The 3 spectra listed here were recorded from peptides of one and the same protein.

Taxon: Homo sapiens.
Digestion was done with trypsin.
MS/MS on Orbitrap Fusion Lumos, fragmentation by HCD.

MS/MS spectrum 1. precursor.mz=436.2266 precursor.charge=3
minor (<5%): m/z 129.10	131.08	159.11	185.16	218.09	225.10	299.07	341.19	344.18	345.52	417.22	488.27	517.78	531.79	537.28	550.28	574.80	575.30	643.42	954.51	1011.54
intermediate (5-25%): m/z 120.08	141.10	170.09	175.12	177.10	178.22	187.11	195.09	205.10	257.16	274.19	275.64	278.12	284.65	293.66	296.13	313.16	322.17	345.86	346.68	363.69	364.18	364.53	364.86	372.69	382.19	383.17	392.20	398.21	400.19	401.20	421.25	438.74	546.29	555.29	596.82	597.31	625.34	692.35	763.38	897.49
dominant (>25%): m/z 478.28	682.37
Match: TGHSK(gg)GFGFVR
Match confidence: very high, 99%
Also possible: none
Marked peaks:
- 120.08: imm F
- 131.08: a2
- 175.12: y1
- 177.10: int(GF-CO)
- 195.09: int(GH)
- 205.10: int(GF)
- 225.10: int(HS)
- 257.16: y2-NH3
- 274.19: y2
- 278.12: b3-H2O
- 296.13: b3
- 383.17: b4
- 421.25: y3
- 478.28: y4
- 574.80: y9 2+
- 575.30: y9 2+ isotope
- 625.34: y5
- 682.37: y6
- 1011.54: y8

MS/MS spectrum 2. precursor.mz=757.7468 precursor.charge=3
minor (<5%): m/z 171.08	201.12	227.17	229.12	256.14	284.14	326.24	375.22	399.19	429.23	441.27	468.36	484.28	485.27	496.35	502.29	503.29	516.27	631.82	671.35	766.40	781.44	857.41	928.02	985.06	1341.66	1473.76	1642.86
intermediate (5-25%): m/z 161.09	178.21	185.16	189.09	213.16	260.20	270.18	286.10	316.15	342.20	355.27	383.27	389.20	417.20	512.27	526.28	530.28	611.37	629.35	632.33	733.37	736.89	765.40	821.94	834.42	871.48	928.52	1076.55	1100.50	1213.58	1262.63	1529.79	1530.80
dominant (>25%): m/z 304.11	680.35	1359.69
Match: TSDLIVLGLPWK(gg)TTEQDLK
Match confidence: very high, 99%
Also possible: none
Marked peaks:
- 161.09: a2
- 171.08: b2-H2O
- 185.16: int(IV-CO)
- 189.09: b2
- 201.12: int(DL-CO)
- 213.16: int(IV)
- 227.17: int(LI)
- 229.12: int(DL)
- 256.14: int(PW-CO)
- 260.20: y2
- 270.18: int(VLG)
- 284.14: int(PW)
- 286.10: b3-H2O
- 304.11: b3
- 316.15: int(SDL)
- 326.24: int(LIV)
- 342.20: int(DLI)
- 375.22: y3
- 383.27: int(IVLG)
- 389.20: a4
- 399.19: b4-H2O
- 417.20: b4
- 429.23: int(SDLI)
- 441.27: int(DLIV)
- 485.27: y4-H2O
- 502.29: a5
- 503.29: y4
- 512.27: b5-H2O
- 526.28: int(PWK(gg))
- 530.28: b5
- 629.35: b6
- 631.82: y9 2+
- 632.33: y5
- 671.35: y10-H2O 2+
- 680.35: y10 2+
- 733.37: y6
- 736.89: y11 2+
- 765.40: y12 2+
- 781.44: b8-H2O
- 821.94: y13 2+
- 834.42: y7
- 857.41: int(PWK(gg)TTE)
- 871.48: y14 2+
- 928.02: y15 2+
- 928.52: y15 2+ isotope
- 1076.55: y8
- 1262.63: y9
- 1359.69: y10
- 1529.79: y12
- 1530.80: y12 isotope
- 1642.86: y13

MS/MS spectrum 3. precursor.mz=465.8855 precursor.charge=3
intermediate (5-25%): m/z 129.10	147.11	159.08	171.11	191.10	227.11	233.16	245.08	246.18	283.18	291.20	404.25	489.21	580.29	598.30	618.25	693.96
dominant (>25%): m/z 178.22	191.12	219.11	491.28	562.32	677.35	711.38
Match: K(gg)MDETDASSAVK
Match confidence: very high, 99%
Also possible: none
Marked peaks:
- 129.10: y1-H2O
- 147.11: y1
- 246.18: y2
- 404.25: y4
- 489.21: b3
- 491.28: y5
- 562.32: y6
- 618.25: b4
- 677.35: y7

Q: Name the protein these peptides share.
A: TAR DNA-binding protein 43 (TARDBP, Q13148).

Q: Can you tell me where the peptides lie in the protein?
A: KMDETDASSAVK (84-95), TSDLIVLGLPWKTTEQDLK (103-121), TGHSKGFGFVR (141-151).

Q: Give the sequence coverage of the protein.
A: 42 of its 414 residues (10%).